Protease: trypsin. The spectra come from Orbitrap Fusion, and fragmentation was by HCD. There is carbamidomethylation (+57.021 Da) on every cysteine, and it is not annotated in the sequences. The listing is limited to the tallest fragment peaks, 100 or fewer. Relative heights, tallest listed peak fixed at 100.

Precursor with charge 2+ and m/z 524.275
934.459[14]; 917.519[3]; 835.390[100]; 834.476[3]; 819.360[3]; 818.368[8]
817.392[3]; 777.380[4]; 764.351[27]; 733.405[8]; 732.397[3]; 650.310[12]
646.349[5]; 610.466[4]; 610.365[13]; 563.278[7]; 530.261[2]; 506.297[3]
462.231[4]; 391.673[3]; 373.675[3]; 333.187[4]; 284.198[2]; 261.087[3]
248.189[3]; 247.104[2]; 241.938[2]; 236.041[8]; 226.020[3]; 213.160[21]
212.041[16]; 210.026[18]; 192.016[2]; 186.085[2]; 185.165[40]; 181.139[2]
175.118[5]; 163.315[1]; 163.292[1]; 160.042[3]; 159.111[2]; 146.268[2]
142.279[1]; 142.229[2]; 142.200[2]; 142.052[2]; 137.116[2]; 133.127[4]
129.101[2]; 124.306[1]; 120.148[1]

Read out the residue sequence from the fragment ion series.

The precursor is at m/z 524.275, its charge is 2+, and its neutral mass is 1046.535 Da.

Start at 19.018 (water plus a proton) and follow the y series from the C-terminus:
y1 175.118: +156.100 = R
y3 333.187: +158.069 = a gap that may be A + S, or G + T (this step gives no order)
y4 462.231: +129.044 = E
y5 563.278: +101.047 = T
y6 650.310: +87.032 = S
y7 764.351: +114.041 = N
y8 835.390: +71.039 = A
y9 934.459: +99.069 = V
Delta mass, final y ion to intact peptide (MH+): 113.08 = L/I

b ions, from the N-terminus, starting at a proton (1.007):
b2 213.160: +212.153 = a gap that may be L/I + V (this step gives no order)
b3 284.198: +71.038 = A

What the steps support is LVANSTE[gap 158.069]R; they leave the rest open. Any L could be I.

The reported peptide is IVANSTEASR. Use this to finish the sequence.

Gap 158.069 -> AS (158.069)
Calculated mass 1046.536 Da; observed 1046.535 Da.

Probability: 99%
What each peak is:
835.390,y8
185.165,a2
764.351,y7
213.160,b2
934.459,y9
650.310,y6
818.368,y8-NH3
563.278,y5
175.118,y1
333.187,y3
462.231,y4
373.675,y7-H2O 2+
284.198,b3
186.085,AN internal